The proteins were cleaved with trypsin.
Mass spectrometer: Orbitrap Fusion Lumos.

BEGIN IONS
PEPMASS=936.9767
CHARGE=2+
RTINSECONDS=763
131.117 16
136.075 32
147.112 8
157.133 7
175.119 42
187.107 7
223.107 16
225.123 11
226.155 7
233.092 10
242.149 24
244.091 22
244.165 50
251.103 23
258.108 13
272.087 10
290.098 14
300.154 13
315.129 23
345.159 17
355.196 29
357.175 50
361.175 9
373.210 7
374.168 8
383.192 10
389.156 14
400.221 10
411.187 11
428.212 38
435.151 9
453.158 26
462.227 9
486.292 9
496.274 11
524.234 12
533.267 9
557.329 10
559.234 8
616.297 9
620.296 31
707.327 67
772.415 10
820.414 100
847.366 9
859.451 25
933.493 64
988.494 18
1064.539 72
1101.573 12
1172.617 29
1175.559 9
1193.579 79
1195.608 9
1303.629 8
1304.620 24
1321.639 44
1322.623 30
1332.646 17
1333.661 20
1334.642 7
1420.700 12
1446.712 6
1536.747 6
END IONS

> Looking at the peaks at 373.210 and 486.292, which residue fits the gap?
Gap of 113.082 observed, consistent with residue mass 113.084 for leucine or isoleucine (L/I).

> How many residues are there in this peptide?
The peptide has 17 residues.

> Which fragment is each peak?
- y1, 147.112
- y2, 244.165
- y3, 373.210
- y4, 486.292
- y5, 557.329
- y7, 772.415
- y8, 859.451
- y9, 988.494
- y10, 1101.573
- y11, 1172.617
- y12, 1332.646
- b2, 242.149
- b3, 357.175
- b4, 428.212
- y2-18, 226.155
- y3-18, 355.196
- b2-17, 225.123
- b4-17, 411.187
- a4, 400.221
- internal DAL, 300.154
- internal QDA, 315.129
- internal ALC[Carbamidomethyl], 345.159
- internal SSQA, 374.168

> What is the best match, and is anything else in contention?
IQDALC[Carbamidomethyl]ALESSQALEPK (secure, 99%)

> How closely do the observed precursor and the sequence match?
Referenced to the computed m/z of 936.9722, the error is +4.8 ppm.